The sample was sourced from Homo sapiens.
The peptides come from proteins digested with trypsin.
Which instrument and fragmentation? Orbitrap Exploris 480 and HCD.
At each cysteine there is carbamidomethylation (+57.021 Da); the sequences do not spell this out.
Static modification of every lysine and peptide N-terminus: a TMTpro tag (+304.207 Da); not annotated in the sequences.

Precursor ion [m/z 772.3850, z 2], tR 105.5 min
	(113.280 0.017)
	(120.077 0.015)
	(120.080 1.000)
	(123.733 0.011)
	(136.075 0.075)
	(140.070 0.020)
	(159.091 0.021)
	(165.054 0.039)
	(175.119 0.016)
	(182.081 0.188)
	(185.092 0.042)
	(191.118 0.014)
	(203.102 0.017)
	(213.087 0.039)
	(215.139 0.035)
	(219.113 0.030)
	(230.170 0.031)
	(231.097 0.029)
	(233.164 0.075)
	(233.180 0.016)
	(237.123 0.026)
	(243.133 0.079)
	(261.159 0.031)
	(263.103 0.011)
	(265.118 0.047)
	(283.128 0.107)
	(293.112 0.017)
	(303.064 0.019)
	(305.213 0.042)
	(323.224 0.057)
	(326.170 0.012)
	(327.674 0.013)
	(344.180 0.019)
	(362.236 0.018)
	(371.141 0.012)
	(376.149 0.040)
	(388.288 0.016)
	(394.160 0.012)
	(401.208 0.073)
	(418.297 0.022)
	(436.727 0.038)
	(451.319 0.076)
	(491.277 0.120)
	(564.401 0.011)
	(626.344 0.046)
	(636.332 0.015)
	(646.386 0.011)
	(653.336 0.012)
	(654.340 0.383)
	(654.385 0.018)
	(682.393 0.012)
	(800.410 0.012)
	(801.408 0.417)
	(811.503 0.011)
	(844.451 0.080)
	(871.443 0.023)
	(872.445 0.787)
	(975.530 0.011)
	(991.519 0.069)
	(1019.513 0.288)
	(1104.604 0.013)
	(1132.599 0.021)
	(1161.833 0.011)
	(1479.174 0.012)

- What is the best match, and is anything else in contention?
  GEYFAFLETY
How sure: confident, 99%

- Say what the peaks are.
  182.081: y1 +Y, 283.128: y2 +T, 362.236: b1 +G, 491.277: b2 +E, 654.340: b3 +Y, 801.408: b4 +F, 872.445: b5 +A, 1019.513: b6 +F, 1132.599: b7 +L, 265.118: y2-H2O, 394.160: y3-H2O, 636.332: b3-H2O, 626.344: a3, 844.451: a5, 991.519: a6, 1104.604: a7, 191.118: internal-FA-CO, 203.102: internal-ET-CO, 213.087: internal-ET-H2O, 215.139: internal-LE-CO, 219.113: internal-FA, 231.097: internal-ET, 233.164: internal-FL-CO, 243.133: internal-LE, 261.159: internal-FL, 293.112: internal-EY, 326.170: internal-LET-H2O, 344.180: internal-LET, 120.080: Imm-F, 136.075: Imm-Y, 305.213: cleaved tag

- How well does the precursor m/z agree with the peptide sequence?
  Using the theoretical m/z of 772.3856, one obtains an error of -0.8 ppm.

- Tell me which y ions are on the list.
  y1 and y2.

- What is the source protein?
  Complement component C9 (C9, P02748), residues 333 to 342.

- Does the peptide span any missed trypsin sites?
  No site was missed.